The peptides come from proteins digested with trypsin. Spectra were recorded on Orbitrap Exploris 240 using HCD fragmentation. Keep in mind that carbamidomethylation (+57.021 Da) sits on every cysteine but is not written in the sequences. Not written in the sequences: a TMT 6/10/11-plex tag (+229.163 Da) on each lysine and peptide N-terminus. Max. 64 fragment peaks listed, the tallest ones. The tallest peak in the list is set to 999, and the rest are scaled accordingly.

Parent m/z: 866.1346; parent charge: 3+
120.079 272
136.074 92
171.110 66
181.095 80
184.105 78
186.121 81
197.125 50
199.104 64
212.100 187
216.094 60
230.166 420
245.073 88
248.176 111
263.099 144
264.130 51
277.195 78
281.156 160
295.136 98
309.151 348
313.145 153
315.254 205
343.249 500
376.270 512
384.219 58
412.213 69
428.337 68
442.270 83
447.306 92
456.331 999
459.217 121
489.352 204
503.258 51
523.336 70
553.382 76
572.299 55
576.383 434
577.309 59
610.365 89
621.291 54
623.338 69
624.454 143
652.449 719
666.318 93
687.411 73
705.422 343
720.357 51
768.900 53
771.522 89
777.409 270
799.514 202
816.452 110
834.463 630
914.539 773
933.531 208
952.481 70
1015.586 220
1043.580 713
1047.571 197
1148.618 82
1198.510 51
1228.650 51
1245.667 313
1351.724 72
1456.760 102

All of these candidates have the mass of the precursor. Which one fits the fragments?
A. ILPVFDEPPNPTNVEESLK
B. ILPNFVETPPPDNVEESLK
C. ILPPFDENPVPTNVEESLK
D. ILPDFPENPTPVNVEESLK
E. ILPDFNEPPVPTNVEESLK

Result: A, ILPVFDEPPNPTNVEESLK. Matches (b and y ions) = 20 for A, 10 for B, 14 for C, 10 for D and 14 for E.

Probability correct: 0.99
Annotated peaks: 120.079 imm. F, 171.110 int(PT-CO), 181.095 int(PT-H2O), 184.105 int(PN-CO), 197.125 int(PV), 199.104 int(PT), 212.100 int(PN), 216.094 int(TN), 230.166 intact tag, 245.073 int(DE), 263.099 int(FD), 295.136 int(NPT-H2O), 309.151 int(PPN), 313.145 int(NPT), 315.254 a1, 343.249 b1, 376.270 y1, 412.213 int(PTNV), 428.337 a2, 456.331 b2, 459.217 int(PVFD), 489.352 y2, 553.382 b3, 576.383 y3, 621.291 int(PPNPTN), 623.338 y9++, 624.454 a4, 652.449 b4, 687.411 y4-H2O, 705.422 y4, 768.900 y12-NH3++, 771.522 a5, 777.409 y12++, 799.514 b5, 816.452 y5-H2O, 834.463 y5, 914.539 b6, 933.531 y6, 1015.586 a7, 1043.580 b7, 1047.571 y7, 1148.618 y8, 1228.650 y9-NH3, 1245.667 y9, 1351.724 b10, 1456.760 y11